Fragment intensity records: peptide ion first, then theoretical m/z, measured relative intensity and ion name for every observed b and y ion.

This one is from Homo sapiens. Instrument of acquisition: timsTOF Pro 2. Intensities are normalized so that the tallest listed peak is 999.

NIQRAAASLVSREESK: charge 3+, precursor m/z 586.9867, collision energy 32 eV
234.145; 531 = y2
406.722; 491 = b8^2
474.261; 491 = y8^2
517.777; 794 = y9^2
583.331; 342 = b5
588.815; 896 = y11^2
634.365; 388 = b12^2
654.368; 188 = b6
725.405; 428 = b7
735.363; 999 = y6
763.408; 337 = b14^2
766.413; 588 = y14^2
806.924; 651 = b15^2
812.437; 360 = b8
822.955; 480 = y15^2
834.432; 519 = y7
925.521; 474 = b9
947.516; 474 = y8
1034.548; 274 = y9
1105.585; 468 = y10

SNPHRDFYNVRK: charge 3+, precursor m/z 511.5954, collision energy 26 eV
509.230; 835 = b8^2
516.325; 745 = y4
549.296; 999 = y8^2
617.826; 701 = y9^2
666.352; 827 = y10^2
679.389; 231 = y5
723.373; 984 = y11^2

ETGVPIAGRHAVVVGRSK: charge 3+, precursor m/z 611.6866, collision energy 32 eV
288.119; 203 = b3
387.187; 226 = b4
408.259; 189 = y8^2
447.267; 79 = y4
484.240; 181 = b5
509.775; 142 = b10^2
545.294; 248 = b11^2
546.336; 37 = y5
583.349; 166 = y11^2
597.324; 112 = b6
618.868; 205 = y12^2
644.362; 209 = b13^2
645.404; 172 = y6
675.410; 206 = y13^2
722.407; 125 = b15^2
723.936; 999 = y14^2
744.473; 184 = y7
773.470; 121 = y15^2
801.981; 271 = y16^2
815.510; 130 = y8
852.505; 139 = y17^2
881.484; 79 = b9
952.569; 46 = y9

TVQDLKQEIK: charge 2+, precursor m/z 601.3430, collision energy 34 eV
260.197; 107 = y2
329.182; 466 = b3
389.239; 553 = y3
444.209; 655 = b4
517.298; 999 = y4
557.293; 286 = b5
645.393; 451 = y5
685.388; 281 = b6
758.477; 800 = y6
813.446; 107 = b7
873.504; 369 = y7
942.489; 562 = b8
1001.563; 635 = y8
1055.573; 369 = b9
1100.631; 553 = y9

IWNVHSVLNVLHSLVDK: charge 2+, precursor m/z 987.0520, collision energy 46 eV
262.140; 999 = y2
414.214; 761 = b3
561.324; 778 = y5
650.341; 852 = b5
698.383; 909 = y6
811.467; 663 = y7
836.441; 516 = b7
910.536; 704 = y8
1063.568; 508 = b9
1162.637; 516 = b10
1412.780; 197 = b12
1460.822; 254 = y13

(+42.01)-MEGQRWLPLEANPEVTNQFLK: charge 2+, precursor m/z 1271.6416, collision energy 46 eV
849.483; 553 = y7
943.445; 757 = b7
1075.578; 446 = y9
1153.582; 999 = b9
1260.658; 834 = y11
1467.705; 398 = b12

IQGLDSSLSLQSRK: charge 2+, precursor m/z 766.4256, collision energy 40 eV
242.150; 268 = b2
299.171; 555 = b3
518.305; 354 = y4
527.282; 301 = b5
631.389; 511 = y5
701.346; 335 = b7
718.421; 511 = y6
831.505; 521 = y7
901.463; 411 = b9
918.537; 330 = y8
1005.569; 53 = y9
1014.547; 253 = b10
1120.596; 387 = y10
1233.680; 507 = y11
1290.701; 999 = y12

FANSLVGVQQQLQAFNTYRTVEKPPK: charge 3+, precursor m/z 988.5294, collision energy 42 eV
333.156; 802 = b3
341.218; 816 = y3
420.188; 197 = b4
533.272; 886 = b5
598.356; 767 = y5
632.340; 711 = b6
689.362; 359 = b7
788.430; 225 = b8
839.949; 753 = y14^2
960.521; 865 = y16^2
1024.550; 302 = y17^2
1044.547; 718 = b10
1088.579; 999 = y18^2
1117.636; 401 = y9
1138.113; 915 = y19^2
1166.624; 908 = y20^2
1172.606; 331 = b11
1216.158; 506 = y21^2
1316.216; 605 = y23^2

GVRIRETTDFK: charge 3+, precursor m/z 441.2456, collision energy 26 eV
294.181; 204 = y2
313.198; 148 = b3
356.217; 127 = b6^2
406.741; 116 = b7^2
426.282; 139 = b4
448.727; 139 = y7^2
457.264; 169 = b8^2
505.269; 121 = y8^2
510.256; 80 = y4
514.778; 999 = b9^2
583.320; 90 = y9^2
588.312; 162 = b10^2
740.346; 133 = y6
913.521; 94 = b8

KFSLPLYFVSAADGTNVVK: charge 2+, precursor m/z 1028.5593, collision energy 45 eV
459.293; 631 = y4
476.287; 999 = b4
849.487; 810 = b7
961.495; 841 = y10
1060.563; 799 = y11
1095.624; 852 = b9
1207.632; 799 = y12

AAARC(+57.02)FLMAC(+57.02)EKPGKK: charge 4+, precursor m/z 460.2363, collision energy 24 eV
423.729; 763 = y7^2
429.282; 763 = y4
459.247; 545 = y8^2
524.768; 539 = y9^2
581.310; 599 = y10^2
677.319; 999 = b6
686.420; 424 = y6
790.403; 351 = b7
846.450; 497 = y7
917.487; 351 = y8
1048.528; 248 = y9

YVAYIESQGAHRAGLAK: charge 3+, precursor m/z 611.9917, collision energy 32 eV
334.176; 440 = b3
548.305; 999 = y11^2
612.826; 500 = y12^2
615.394; 445 = y6
669.368; 435 = y13^2
750.900; 724 = y14^2
786.418; 455 = y15^2
835.952; 664 = y16^2
1008.570; 440 = y10
1224.644; 180 = y12

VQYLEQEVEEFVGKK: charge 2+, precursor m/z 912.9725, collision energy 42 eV
391.198; 999 = b3
431.298; 548 = y4
504.282; 703 = b4
578.366; 155 = y5
633.324; 740 = b5
707.409; 370 = y6
761.383; 836 = b6
890.425; 333 = b7
935.520; 770 = y8
1064.562; 407 = y9
1118.536; 511 = b9
1192.621; 74 = y10
1321.663; 644 = y11
1434.747; 577 = y12
1597.811; 584 = y13

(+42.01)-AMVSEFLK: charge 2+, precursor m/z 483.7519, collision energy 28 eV
260.197; 524 = y2
344.164; 416 = b3
407.265; 524 = y3
536.308; 362 = y4
623.340; 999 = y5
722.408; 772 = y6
853.449; 599 = y7